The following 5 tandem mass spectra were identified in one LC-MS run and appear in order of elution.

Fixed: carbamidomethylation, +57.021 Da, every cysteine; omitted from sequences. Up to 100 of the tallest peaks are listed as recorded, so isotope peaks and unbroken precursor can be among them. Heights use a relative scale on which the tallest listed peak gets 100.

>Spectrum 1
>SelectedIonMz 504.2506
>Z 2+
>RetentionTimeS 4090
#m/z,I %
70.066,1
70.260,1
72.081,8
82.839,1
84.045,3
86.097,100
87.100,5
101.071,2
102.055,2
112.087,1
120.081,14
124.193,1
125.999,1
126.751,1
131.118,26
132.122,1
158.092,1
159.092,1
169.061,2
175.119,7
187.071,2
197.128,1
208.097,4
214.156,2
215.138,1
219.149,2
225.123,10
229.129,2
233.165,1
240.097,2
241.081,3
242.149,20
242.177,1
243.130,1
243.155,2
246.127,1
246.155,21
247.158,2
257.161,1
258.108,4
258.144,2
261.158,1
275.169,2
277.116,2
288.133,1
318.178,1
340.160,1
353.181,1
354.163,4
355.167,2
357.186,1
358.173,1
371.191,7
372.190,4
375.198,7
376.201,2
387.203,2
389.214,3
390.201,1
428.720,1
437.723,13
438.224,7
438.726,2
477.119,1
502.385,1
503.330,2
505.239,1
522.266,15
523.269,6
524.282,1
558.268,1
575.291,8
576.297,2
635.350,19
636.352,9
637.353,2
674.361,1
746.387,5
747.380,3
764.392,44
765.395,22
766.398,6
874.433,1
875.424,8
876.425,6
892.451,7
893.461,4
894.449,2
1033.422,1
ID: EGFVWNQK - 90%
Theoretical neutral mass: 1006.4872 Da
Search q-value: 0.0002
Protein's organism: Bacillus atrophaeus
Peak annotations: 72.08 [V immonium], 84.05 [E-H2O immonium], 101.07 [Q immonium], 102.06 [a1], 120.08 [F immonium], 159.09 [W immonium], 169.06 [b2-H2O], 187.07 [b2], 257.16 [y2-H2O], 258.14 [y2-NH3], 275.17 [y2], 389.21 [y3], 558.27 [y4-NH3], 575.29 [y4], 576.30 [y4 iso1], 674.36 [y5]
Another precursor seems to contribute: IQELFEAR (2+), giving 175.12 [y1], 242.15 [b2], 246.16 [y2], 371.19 [b3], 375.20 [y3], 522.27 [y4], 635.35 [y5], 764.39 [y6], 892.45 [y7]

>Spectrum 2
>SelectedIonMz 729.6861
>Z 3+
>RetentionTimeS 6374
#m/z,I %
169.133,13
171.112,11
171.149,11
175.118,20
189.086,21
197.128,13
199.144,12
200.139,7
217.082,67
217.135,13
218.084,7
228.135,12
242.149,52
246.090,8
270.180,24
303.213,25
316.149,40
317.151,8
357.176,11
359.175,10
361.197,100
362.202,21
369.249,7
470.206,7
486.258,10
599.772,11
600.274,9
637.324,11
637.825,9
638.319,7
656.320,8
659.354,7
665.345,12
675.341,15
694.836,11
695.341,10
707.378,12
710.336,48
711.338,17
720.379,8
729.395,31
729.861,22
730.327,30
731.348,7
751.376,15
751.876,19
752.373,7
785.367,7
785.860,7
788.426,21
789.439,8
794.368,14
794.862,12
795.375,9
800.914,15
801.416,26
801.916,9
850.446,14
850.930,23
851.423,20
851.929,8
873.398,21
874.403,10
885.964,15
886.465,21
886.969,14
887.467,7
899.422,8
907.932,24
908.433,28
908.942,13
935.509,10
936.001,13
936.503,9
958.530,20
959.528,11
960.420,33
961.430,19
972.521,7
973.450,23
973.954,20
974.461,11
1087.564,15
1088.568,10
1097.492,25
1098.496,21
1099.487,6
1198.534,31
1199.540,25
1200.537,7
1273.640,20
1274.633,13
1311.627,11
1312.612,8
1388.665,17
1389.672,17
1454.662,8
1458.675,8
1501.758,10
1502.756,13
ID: GALMNLEFITHSYPHDWR - 99%
Theoretical neutral mass: 2186.0367 Da
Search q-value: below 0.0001
Protein's organism: Bacillus atrophaeus
Peak annotations: 175.12 [y1], 242.15 [b3], 357.18 [int(NLE)], 359.18 [int(LMN)], 361.20 [y2], 362.20 [y2 iso1], 470.21 [b5-NH3], 599.77 [y9^2+], 600.27 [y9^2+ iso1], 656.32 [y10^2+], 710.34 [y5], 711.34 [y5 iso1], 785.37 [y12-H2O^2+], 785.86 [y12-NH3^2+], 794.37 [y12^2+], 873.40 [y6], 874.40 [y6 iso1], 899.42 [y14-NH3^2+], 907.93 [y14^2+], 908.43 [y14^2+ iso1], 908.94 [y14^2+ iso2], 960.42 [y7], 961.43 [y7 iso1], 973.45 [y15^2+], 973.95 [y15^2+ iso1], 974.46 [y15^2+ iso2], 1097.49 [y8], 1098.50 [y8 iso1], 1198.53 [y9], 1199.54 [y9 iso1], 1200.54 [y9 iso2], 1311.63 [y10], 1458.68 [y11]
Another precursor seems to contribute: SEVVAVVLDGEEGIIEQDKR (3+), giving 217.08 [b2], 303.21 [y2], 316.15 [b3], 486.26 [b5], 675.34 [y5], 788.43 [y6], 958.53 [y8], 1087.56 [y9], 1273.64 [y11], 1388.67 [y12]

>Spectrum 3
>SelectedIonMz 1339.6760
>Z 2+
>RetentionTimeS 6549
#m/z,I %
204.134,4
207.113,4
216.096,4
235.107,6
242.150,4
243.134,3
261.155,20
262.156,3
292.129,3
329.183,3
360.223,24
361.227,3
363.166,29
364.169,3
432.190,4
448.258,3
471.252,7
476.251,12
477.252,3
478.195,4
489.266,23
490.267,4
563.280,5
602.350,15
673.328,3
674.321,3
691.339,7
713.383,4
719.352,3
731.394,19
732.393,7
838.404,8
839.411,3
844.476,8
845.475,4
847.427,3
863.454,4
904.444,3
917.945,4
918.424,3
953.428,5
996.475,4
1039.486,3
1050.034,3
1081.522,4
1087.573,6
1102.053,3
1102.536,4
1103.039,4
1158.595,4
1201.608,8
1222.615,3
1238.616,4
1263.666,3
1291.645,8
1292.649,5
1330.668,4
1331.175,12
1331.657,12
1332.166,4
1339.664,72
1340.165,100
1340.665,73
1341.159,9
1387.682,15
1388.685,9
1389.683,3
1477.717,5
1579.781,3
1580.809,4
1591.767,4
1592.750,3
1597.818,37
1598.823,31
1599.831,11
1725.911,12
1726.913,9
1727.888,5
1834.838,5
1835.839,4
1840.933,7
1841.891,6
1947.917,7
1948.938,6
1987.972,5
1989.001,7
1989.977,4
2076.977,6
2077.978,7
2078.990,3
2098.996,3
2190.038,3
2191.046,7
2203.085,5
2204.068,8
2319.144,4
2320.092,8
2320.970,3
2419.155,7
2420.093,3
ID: AYQISQFDKPIGENGWIEIEVGGK - 99%
Theoretical neutral mass: 2677.3388 Da
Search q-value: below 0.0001
Protein's organism: Bacillus atrophaeus
Peak annotations: 204.13 [y2], 207.11 [a2], 216.10 [int(SQ)], 235.11 [b2], 242.15 [int(QI)], 243.13 [int(IE)], 261.16 [y3], 262.16 [y3 iso1], 292.13 [int(YQ)], 329.18 [int(QIS)], 360.22 [y4], 361.23 [y4 iso1], 363.17 [b3], 364.17 [b3 iso1], 471.25 [y5-H2O], 476.25 [b4], 477.25 [b4 iso1], 478.20 [int(SQFD)], 489.27 [y5], 490.27 [y5 iso1], 563.28 [b5], 602.35 [y6], 673.33 [b6-H2O], 674.32 [b6-NH3], 691.34 [b6], 713.38 [y7-H2O], 731.39 [y7], 732.39 [y7 iso1], 838.40 [b7], 839.41 [b7 iso1], 844.48 [y8], 845.48 [y8 iso1], 863.45 [y16^2+], 917.95 [b16^2+], 953.43 [b8], 1050.03 [y19-NH3^2+], 1081.52 [b9], 1087.57 [y10], 1102.05 [y20^2+], 1158.60 [y21^2+], 1201.61 [y11], 1222.62 [y22^2+], 1263.67 [a11], 1291.65 [b11], 1292.65 [b11 iso1], 1330.67 [y12], 1331.18 [p-NH3^2+], 1331.66 [b12-NH3], 1339.66 [p^2+], 1340.17 [p^2+ iso1], 1340.67 [p^2+ iso2], 1341.16 [p^2+ iso3], 1387.68 [y13], 1388.69 [y13 iso1], 1389.68 [y13 iso2], 1477.72 [b13], 1580.81 [y15-NH3], 1591.77 [b14], 1597.82 [y15], 1598.82 [y15 iso1], 1599.83 [y15 iso2], 1725.91 [y16], 1726.91 [y16 iso1], 1840.93 [y17], 2076.98 [b18], 2077.98 [b18 iso1], 2078.99 [b18 iso2], 2203.09 [y20], 2319.14 [b20]

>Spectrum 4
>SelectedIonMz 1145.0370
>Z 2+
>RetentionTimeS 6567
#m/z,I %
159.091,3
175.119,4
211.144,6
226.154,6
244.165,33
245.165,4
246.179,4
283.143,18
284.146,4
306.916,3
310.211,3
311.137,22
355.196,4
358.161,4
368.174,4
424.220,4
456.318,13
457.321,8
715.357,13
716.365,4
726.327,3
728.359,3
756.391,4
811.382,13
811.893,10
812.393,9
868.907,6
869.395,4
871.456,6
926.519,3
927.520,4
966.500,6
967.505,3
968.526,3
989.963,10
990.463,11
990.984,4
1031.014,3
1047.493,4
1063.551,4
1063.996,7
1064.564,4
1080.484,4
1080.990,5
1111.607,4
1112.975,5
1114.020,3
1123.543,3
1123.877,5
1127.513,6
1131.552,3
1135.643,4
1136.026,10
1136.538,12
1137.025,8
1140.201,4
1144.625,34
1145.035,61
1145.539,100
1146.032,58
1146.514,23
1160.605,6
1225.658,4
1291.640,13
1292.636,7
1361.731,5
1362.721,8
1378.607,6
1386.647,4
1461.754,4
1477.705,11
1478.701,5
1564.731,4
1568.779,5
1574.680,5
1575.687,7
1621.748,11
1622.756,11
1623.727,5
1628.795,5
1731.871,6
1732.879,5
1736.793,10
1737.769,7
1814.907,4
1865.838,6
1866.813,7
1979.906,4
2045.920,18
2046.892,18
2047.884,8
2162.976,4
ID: YFLEDGSWFCLRPSGTEPK - 99%
Theoretical neutral mass: 2288.0572 Da
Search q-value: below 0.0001
Protein's organism: Bacillus atrophaeus
Peak annotations: 159.09 [W immonium], 226.15 [y2-H2O], 244.17 [y2], 283.14 [a2], 284.15 [a2 iso1], 311.14 [b2], 355.20 [y3-H2O], 358.16 [int(LED)], 424.22 [b3], 715.36 [y7], 716.37 [y7 iso1], 811.38 [y14^2+], 868.91 [y15^2+], 871.46 [y8], 989.96 [y17^2+], 990.46 [y17^2+ iso1], 1136.03 [p-H2O^2+], 1145.04 [p^2+], 1145.54 [p^2+ iso1], 1146.03 [p^2+ iso2], 1291.64 [y11], 1292.64 [y11 iso1], 1477.71 [y12], 1478.70 [y12 iso1], 1564.73 [y13], 1574.68 [b12], 1575.69 [b12 iso1], 1621.75 [y14], 1622.76 [y14 iso1], 1736.79 [y15], 1865.84 [y16], 2045.92 [b17]

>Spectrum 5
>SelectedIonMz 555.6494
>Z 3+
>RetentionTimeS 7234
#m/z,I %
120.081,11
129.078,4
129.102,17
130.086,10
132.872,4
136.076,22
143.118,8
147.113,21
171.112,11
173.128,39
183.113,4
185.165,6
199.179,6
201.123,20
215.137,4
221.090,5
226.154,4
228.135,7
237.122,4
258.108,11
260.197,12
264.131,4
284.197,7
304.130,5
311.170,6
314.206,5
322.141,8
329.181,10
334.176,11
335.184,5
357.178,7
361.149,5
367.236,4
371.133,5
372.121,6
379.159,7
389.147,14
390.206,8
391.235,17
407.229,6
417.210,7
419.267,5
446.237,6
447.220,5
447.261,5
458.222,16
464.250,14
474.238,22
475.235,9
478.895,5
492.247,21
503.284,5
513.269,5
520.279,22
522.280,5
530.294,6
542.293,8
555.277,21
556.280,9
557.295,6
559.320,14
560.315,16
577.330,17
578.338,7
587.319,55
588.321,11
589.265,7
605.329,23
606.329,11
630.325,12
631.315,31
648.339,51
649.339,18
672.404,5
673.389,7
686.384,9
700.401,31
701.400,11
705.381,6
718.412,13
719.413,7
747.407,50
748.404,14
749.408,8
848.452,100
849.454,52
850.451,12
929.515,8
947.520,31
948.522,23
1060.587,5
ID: IGTYGLLVTVQEMLK - 98%
Theoretical neutral mass: 1663.9219 Da
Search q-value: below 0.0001
Protein's organism: Bacillus atrophaeus
Peak annotations: 129.10 [y1-H2O], 130.09 [y1-NH3], 136.08 [Y immonium], 143.12 [a2], 147.11 [y1], 171.11 [b2], 173.13 [int(VT-CO)], 183.11 [int(VT-H2O)], 201.12 [int(VT)], 221.09 [int(YG)], 228.14 [int(VQ)], 258.11 [int(QE)], 260.20 [y2], 284.20 [int(GLL)], 304.13 [int(GTY-H2O)], 311.17 [int(TVQ-H2O)], 314.21 [int(LVT)], 322.14 [int(GTY)], 329.18 [int(TVQ)], 334.18 [int(YGL)], 357.18 [int(VQE)], 379.16 [int(GTYG)], 389.15 [int(QEM)], 391.24 [y3], 417.21 [b4-H2O], 447.26 [int(YGLL)], 458.22 [int(TVQE)], 464.25 [a5], 474.24 [b5-H2O], 492.25 [b5], 520.28 [y4], 577.33 [a6], 578.34 [a6 iso1], 587.32 [b6-H2O], 588.32 [b6-H2O iso1], 605.33 [b6], 606.33 [b6 iso1], 630.33 [y5-H2O], 631.32 [y5-NH3], 648.34 [y5], 649.34 [y5 iso1], 700.40 [b7-H2O], 701.40 [b7-H2O iso1], 718.41 [b7], 719.41 [b7 iso1], 747.41 [y6], 748.40 [y6 iso1], 749.41 [y6 iso2], 848.45 [y7], 849.45 [y7 iso1], 850.45 [y7 iso2], 929.52 [y8-H2O], 947.52 [y8], 948.52 [y8 iso1]

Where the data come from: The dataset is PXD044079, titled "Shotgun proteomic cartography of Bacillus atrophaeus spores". Sample: Bacillus atrophaeus ATCC 9372. Conditions of this sample: strain: ATCC 9372; material: spores; extract: SDS-PAGE single band, trypsin digest. The proteins underwent trypsin digestion. Instrument | Q Exactive HF.